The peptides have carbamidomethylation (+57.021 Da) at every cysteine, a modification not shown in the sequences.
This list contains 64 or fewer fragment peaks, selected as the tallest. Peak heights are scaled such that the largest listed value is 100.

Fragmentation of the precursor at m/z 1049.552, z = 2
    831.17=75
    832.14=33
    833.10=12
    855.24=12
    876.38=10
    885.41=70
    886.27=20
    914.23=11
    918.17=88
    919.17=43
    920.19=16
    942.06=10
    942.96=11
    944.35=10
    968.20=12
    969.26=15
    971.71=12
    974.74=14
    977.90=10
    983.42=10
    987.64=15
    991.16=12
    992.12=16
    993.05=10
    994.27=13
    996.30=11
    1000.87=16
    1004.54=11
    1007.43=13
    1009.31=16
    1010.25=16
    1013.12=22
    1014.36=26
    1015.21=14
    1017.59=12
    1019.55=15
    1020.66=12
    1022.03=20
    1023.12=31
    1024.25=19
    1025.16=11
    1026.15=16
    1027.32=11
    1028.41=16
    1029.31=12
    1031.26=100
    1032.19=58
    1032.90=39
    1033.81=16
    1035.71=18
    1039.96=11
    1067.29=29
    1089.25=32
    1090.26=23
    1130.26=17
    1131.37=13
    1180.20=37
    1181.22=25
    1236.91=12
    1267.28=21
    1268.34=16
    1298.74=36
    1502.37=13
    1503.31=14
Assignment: SGALPVAGSDLVLSPAQWSSR
Conf.: probable, 90%
Mods: none
Theoretical neutral mass: 2097.0855 Da
Matched intensity: 41%
Measured neutral mass: 2097.089 Da
Stretches of unproven order: S1-L4, P5-A7, G8-D10, P15-R21
Annotated peaks:
831.17 → y7
918.17 → y8 +S
1031.26 → y9 +L
1130.26 → y10 +V
1502.37 → y14
885.41 → y17^2 +PVA
855.24 → b10
968.20 → b11 +L
1067.29 → b12 +V
832.14 → y7 13C
919.17 → y8 13C
1032.19 → y9 13C
1131.37 → y10 13C
1503.31 → y14 13C

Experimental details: Protein cleavage by trypsin. For these spectra the fragmentation method was CID. Low-resolution MS/MS; allow 0.5 m/z on fragment masses.